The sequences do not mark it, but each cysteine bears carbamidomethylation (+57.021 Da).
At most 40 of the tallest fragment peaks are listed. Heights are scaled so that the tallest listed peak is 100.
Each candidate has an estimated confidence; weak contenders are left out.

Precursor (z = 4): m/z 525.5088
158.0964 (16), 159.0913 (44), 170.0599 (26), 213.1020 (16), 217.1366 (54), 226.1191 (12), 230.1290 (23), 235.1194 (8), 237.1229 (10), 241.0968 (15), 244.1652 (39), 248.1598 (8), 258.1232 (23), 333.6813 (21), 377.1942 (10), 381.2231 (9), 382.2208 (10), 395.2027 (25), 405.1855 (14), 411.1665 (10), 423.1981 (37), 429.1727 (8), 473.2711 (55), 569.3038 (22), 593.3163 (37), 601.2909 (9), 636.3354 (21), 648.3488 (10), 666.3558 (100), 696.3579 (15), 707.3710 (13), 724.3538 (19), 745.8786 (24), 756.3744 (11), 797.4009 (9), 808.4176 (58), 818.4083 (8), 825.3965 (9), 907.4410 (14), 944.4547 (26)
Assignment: WASTYPQRPNMTPSTHPK, probability 0.90
Modified residues: none; Precursor error: +0.3 ppm; Matched intensity: 48%; Bonds covered: 7 of 17; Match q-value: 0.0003
Annotated peaks:
244.1652,y2
381.2231,y3
569.3038,y5
666.3558,y6
333.6813,y6^2
745.8786,y13^2
258.1232,b2
601.2909,b10^2
648.3488,y6-H2O
818.4083,y14-H2O^2
230.1290,a2
382.2208,int. PQR
423.1981,int. PSTH
593.3163,int. PQRPN
724.3538,int. PQRPNM
159.0913,imm W

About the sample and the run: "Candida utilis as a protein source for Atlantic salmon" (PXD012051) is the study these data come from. The sample was taken from Salmo salar. Experimental condition: material: blood plasma. The digesting enzyme was trypsin. The spectra were recorded on Q Exactive.